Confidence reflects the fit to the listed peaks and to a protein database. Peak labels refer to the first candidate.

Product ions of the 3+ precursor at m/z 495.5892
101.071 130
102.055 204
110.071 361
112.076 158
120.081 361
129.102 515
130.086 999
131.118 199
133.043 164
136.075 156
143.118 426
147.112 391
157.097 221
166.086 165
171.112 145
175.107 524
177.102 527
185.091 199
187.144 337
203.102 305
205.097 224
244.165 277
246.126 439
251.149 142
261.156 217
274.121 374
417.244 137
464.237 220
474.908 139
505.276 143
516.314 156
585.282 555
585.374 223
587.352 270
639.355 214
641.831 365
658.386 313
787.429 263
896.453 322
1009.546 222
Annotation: imm Q at 101.071; imm E at 102.055; imm H at 110.071; y1-H2O at 129.102; y1-NH3 at 130.086; imm C(cam) at 133.043; y1 at 147.112; a2 at 175.107; b2-H2O at 185.091; b2 at 203.102; internal LC[Carbamidomethyl]-CO at 246.126; y2 at 261.156; internal LC[Carbamidomethyl] at 274.121; y8++ at 505.276; y9++ at 585.282; y5 at 639.355; y10++ at 641.831; y7 at 896.453; y8 at 1009.546
Possible peptides:
1) TTLC[Carbamidomethyl]IEQHQLNK, 99%
Chemical formula: C62H105N19O21S
Precursor mass error: +0.3 ppm
Organism: Homo sapiens
Neutral mass: 1483.746 Da
Residues whose order the peaks leave open: E6-Q7, H8-L10

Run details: Organism: Homo sapiens. Recorded for this sample: fraction: 02. Note that fragmentation was by HCD.